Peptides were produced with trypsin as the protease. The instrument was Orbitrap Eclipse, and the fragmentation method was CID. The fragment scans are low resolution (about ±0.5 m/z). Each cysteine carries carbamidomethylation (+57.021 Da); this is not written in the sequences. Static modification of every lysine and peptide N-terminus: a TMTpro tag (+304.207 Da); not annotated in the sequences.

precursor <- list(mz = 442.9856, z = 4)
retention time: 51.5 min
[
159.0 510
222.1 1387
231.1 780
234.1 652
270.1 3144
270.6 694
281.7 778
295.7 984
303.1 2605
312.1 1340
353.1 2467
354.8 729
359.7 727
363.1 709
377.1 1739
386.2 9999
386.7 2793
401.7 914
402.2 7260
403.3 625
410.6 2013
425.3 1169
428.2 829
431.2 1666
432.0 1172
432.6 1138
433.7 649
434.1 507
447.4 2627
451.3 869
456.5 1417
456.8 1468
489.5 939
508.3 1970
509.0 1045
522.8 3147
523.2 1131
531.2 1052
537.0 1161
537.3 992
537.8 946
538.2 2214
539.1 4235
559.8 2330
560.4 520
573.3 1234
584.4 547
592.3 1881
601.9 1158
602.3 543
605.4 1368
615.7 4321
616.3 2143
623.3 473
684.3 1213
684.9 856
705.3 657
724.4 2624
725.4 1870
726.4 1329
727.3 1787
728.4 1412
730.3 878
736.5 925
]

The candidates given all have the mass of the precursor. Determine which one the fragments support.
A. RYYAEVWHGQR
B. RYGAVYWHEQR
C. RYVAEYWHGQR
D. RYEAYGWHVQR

RYEAYGWHVQR (D). Matched ions (b and y): 7 for A, 8 for B, 6 for C and 15 for D.

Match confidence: 99%
Fragment ions: 159.0: imm W | 231.1: b1^2 | 270.1: y4^2 | 303.1: y2 | 363.1: y5^2 | 402.2: y3 | 403.3: y3 M+1 | 509.0: y8^2 | 522.8: b6^2 | 539.1: y4 | 573.3: y9^2 | 615.7: b7^2 | 684.3: b8^2